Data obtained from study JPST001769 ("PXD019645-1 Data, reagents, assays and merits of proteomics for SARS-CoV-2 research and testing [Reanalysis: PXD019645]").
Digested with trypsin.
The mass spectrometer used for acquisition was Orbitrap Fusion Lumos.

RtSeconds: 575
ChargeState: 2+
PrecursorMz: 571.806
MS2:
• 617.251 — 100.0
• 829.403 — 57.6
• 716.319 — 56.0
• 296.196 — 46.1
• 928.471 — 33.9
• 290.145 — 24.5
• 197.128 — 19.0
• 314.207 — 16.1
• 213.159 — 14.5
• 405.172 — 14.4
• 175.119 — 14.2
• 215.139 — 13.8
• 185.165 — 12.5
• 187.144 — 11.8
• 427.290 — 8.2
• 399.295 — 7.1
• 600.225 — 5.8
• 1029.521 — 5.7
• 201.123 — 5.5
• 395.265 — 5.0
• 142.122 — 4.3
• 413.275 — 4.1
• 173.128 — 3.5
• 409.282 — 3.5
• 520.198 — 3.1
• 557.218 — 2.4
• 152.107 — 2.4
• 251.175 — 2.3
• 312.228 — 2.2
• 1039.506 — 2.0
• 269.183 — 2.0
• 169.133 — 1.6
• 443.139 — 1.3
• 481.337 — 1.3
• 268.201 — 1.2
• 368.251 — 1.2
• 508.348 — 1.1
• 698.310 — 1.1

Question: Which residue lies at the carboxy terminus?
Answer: Residue: arginine (R).

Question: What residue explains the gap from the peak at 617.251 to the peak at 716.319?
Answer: That is a gap of 99.068, so it matches valine (V) (residue mass 99.068).

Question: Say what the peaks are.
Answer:
175.119  y1 +R
290.145  y2 +D
405.172  y3 +D
520.198  y4 +D
617.251  y5 +P
716.319  y6 +V
829.403  y7 +I
928.471  y8 +V
1029.521  y9 +T
215.139  b2 +LT
314.207  b3 +V
427.290  b4 +I
600.225  y5-NH3
698.310  y6-H2O
197.128  b2-H2O
296.196  b3-H2O
409.282  b4-H2O
508.348  b5-H2O
187.144  a2
399.295  a4
173.128  int(TV-CO)
185.165  int(VI-CO)
201.123  int(TV)
213.159  int(VI)
312.228  int(VIV)
413.275  int(TVIV)
443.139  int(PDDD)

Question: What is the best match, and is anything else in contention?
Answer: LTVIVPDDDR
Match confidence: very strong